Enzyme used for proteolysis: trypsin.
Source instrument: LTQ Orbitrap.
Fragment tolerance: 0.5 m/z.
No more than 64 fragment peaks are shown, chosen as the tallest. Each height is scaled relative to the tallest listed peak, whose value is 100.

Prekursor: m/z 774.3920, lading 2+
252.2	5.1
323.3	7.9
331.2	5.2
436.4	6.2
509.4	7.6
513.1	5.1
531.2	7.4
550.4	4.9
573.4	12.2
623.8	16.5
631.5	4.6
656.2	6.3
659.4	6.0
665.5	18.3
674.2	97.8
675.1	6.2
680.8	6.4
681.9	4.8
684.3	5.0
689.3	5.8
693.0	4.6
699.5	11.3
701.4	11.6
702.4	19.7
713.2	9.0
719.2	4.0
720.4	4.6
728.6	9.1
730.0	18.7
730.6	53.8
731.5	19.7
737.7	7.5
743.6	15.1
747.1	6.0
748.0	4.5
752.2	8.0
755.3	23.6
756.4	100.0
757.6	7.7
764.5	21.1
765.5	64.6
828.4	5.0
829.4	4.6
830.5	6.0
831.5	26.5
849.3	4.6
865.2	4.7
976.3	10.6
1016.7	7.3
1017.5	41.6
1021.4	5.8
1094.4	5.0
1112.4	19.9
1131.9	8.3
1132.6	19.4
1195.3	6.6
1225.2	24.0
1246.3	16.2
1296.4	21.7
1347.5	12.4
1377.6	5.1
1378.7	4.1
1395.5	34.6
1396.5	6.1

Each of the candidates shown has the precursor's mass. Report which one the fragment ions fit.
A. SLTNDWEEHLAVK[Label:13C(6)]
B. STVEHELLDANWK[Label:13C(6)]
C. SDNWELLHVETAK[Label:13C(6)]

Which one? A, SLTNDWEEHLAVK[Label:13C(6)]. The number of matched b and y ions is 19 for A, 7 for B and 3 for C.

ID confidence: very strong
Peak labels: y2 = 252.2, y3 = 323.3, y4 = 436.4, y5 = 573.4, y6 = 702.4, y7 = 831.5, y8 = 1017.5, y8 2+ = 509.4, y9 = 1132.6, y10 = 1246.3, y10 2+ = 623.8, y11 = 1347.5, y11 2+ = 674.2, y12 2+ = 730.6, b5 = 531.2, b9 = 1112.4, b10 = 1225.2, b11 = 1296.4, b12 = 1395.5, y6-H2O = 684.3, y11-H2O 2+ = 665.5, b5-H2O = 513.1, b7-H2O = 828.4, b9-H2O = 1094.4, b12-H2O = 1377.6, precursor-H2O 2+ = 765.5, b12-H2O iso1 = 1378.7, b12 iso1 = 1396.5